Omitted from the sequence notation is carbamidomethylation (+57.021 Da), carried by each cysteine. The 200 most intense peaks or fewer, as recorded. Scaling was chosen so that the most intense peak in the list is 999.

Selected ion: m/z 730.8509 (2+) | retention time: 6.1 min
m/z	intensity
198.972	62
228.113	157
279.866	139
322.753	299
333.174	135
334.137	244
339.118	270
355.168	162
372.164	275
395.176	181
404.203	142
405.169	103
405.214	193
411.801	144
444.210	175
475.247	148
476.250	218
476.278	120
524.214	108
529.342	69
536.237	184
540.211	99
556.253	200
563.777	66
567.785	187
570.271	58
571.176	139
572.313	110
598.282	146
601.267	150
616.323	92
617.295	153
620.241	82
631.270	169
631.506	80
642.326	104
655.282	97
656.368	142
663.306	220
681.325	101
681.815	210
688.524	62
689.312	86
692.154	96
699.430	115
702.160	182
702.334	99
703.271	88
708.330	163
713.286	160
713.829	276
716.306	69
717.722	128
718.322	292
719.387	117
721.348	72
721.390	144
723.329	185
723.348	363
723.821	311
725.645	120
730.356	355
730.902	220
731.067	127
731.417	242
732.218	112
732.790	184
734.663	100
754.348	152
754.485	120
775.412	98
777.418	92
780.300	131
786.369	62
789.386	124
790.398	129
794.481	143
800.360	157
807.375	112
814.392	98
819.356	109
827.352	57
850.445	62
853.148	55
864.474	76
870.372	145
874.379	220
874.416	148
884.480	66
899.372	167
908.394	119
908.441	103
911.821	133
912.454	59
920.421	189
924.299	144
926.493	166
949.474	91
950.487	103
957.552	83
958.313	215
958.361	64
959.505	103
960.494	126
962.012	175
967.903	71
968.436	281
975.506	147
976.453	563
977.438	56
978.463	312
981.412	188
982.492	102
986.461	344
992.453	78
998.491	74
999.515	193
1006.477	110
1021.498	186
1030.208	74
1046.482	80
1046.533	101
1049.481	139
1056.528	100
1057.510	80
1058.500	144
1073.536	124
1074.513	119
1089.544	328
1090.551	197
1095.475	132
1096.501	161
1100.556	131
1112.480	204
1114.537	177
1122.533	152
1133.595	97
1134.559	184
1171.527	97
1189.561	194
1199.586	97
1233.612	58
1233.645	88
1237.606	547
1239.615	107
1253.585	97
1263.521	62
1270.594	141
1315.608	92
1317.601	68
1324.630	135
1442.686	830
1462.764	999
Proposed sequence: HSFIGEESVAAGEK (65%) / other (35%)
Fragment assignments: y3 (333.174); b3 (372.164); y5 (475.247); y8 (790.398); b7 (800.360); b9-H2O (968.436); y10 (976.453); b9 (986.461); b10 (1057.510); y11 (1089.544); y11 13C (1090.551)

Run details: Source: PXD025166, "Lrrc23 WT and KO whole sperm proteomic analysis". The sample was sourced from Mus musculus. Conditions of this sample: material: sperm; genotype: Lrrc23 knockout; extract: urea lysate, trypsin digest. For digestion, trypsin was used. The mass spectrometer used for acquisition was timsTOF Pro.